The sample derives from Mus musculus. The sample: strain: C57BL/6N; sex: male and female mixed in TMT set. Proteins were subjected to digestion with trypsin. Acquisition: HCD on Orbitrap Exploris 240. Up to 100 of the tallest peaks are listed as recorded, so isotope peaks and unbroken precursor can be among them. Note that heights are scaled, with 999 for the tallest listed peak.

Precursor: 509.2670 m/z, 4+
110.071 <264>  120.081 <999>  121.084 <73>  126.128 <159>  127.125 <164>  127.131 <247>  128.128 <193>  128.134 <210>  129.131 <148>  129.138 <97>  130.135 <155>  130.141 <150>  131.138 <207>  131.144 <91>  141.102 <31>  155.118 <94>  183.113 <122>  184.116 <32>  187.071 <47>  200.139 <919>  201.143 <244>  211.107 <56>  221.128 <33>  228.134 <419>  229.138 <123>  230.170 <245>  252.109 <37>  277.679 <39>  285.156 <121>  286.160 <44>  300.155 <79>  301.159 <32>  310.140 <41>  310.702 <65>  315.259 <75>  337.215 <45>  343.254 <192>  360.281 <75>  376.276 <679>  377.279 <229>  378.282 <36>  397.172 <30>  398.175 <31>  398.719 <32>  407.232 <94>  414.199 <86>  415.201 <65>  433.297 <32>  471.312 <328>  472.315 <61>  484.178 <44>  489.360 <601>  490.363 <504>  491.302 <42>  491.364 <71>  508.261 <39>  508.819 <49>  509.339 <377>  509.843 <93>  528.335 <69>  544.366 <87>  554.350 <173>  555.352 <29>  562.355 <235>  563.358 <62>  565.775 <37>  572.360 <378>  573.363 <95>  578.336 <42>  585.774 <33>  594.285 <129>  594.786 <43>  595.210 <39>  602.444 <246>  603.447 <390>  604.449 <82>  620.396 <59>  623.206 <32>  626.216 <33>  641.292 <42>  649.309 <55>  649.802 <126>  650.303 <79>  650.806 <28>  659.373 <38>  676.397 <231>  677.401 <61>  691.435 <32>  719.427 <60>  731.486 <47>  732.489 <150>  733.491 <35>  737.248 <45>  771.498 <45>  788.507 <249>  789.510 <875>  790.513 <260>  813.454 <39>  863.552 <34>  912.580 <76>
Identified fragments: 120.081 = Imm-F, 376.276 = y1, 572.360 = b3, 471.312 = b2, 110.071 = Imm-H, 127.131 = reporter ion, 230.170 = intact tag, 562.355 = y2, 676.397 = y3, 377.279 = y1 isotope, 128.134 = reporter ion, 131.138 = reporter ion, 128.128 = reporter ion, 343.254 = b1, 554.350 = b3-H2O, 127.125 = reporter ion, 126.128 = reporter ion, 130.135 = reporter ion, 130.141 = reporter ion, 129.131 = reporter ion, 594.285 = y8 2+, 649.802 = y9-NH3 2+, 129.138 = reporter ion, 573.363 = b3 isotope, 407.232 = y4 2+, 131.144 = reporter ion, 544.366 = a3, 650.303 = y9-NH3 2+ isotope, 315.259 = a1, 121.084 = Imm-F isotope, 563.358 = y2 isotope, 677.401 = y3 isotope, 472.315 = b2 isotope, 719.427 = b4, 649.309 = y9-H2O 2+, 594.786 = y8 2+ isotope, 813.454 = y4, 659.373 = y3-NH3, 565.775 = y7 2+, 378.282 = y1 2nd isotope, 585.774 = y8-NH3 2+, 398.719 = y4-NH3 2+, 691.435 = a4, 555.352 = b3-H2O isotope, 650.806 = y9-NH3 2+ 2nd isotope
Top hit: [TMT6plex]-IQTFQGDSDHNWK[TMT6plex]
Posterior probability: 99%
Elemental formula: C85[13C]8H138N22[15N]2O27
Calculated mass: 2033.0372 Da
Error: +0.8 ppm
Share of listed intensity explained: 49%
Bonds covered: 10 of 12
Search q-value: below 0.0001
From protein: Meprin A subunit alpha (Mep1a, P28825)
Stretches of unproven order: D7-D9